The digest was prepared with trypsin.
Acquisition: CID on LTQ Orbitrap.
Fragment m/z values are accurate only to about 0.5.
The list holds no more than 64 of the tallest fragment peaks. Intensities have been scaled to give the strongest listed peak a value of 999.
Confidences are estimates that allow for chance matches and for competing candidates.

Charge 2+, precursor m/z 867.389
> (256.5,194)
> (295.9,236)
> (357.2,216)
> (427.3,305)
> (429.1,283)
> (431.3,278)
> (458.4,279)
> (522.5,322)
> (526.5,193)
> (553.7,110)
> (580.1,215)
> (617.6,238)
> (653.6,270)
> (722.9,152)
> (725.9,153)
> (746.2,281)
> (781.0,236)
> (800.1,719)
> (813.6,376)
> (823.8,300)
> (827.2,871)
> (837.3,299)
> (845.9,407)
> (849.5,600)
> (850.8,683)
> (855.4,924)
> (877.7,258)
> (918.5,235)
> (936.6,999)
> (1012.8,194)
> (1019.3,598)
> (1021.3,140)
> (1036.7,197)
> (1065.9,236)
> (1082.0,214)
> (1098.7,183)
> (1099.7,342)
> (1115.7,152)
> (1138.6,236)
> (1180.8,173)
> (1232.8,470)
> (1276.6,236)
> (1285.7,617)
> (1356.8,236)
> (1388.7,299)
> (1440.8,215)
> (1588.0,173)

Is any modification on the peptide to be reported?
Yes; oxidation on M9.

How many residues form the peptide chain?
14 amino acid residues.

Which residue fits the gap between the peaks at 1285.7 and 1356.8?
The separation is 71.1, consistent with alanine (A) at residue mass 71.0.

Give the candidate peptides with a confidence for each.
{"EFTAWYSDM[Oxidation]ETPLK": "99%"}

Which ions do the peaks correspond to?
357.2 -> y3, 458.4 -> y4, 849.5 -> y7, 936.6 -> y8, 1099.7 -> y9, 1285.7 -> y10, 1356.8 -> y11, 1276.6 -> b10, 918.5 -> y8-H2O, 1440.8 -> y12-NH3, 431.3 -> b4-H2O

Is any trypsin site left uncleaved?
No, none.

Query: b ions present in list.
b10.

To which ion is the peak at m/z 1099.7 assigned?
m/z: 1099.7 | Ion: y9 | Description: the last 9 residues (YSDMETPLK), charge 1+